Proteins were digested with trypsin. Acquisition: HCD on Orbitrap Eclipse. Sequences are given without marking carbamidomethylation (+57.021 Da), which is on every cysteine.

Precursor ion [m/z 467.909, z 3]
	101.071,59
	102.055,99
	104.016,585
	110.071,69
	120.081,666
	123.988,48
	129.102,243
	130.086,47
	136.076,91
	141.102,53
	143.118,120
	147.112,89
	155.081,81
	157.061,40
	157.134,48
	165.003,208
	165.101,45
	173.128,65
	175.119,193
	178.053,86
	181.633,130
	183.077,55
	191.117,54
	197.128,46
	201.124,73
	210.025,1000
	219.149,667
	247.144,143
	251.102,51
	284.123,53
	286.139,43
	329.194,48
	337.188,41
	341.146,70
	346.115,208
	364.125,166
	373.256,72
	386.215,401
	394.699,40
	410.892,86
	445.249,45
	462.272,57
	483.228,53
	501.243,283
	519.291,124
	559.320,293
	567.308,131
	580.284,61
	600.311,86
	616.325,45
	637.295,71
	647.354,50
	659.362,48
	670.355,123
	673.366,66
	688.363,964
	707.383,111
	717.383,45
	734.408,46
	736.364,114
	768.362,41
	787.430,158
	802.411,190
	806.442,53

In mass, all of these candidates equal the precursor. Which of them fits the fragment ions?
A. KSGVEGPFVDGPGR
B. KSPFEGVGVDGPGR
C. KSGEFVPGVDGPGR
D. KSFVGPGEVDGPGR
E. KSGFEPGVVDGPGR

Option D: KSFVGPGEVDGPGR. The b and y ions that match come to 7 for A, 7 for B, 7 for C, 11 for D and 7 for E.

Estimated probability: 99%
Peak annotations:
120.081 → imm. F
386.215 → y4
501.243 → y5
175.119 → y1
802.411 → b8
519.291 → b5
102.055 → imm. E
600.311 → y6
341.146 → GPGE internal
673.366 → b7
462.272 → b4
284.123 → PGE internal
483.228 → y5-H2O
329.194 → y3
165.101 → y3 2+
445.249 → b4-NH3
286.139 → GEV internal
768.362 → y8-H2O
337.188 → b7 2+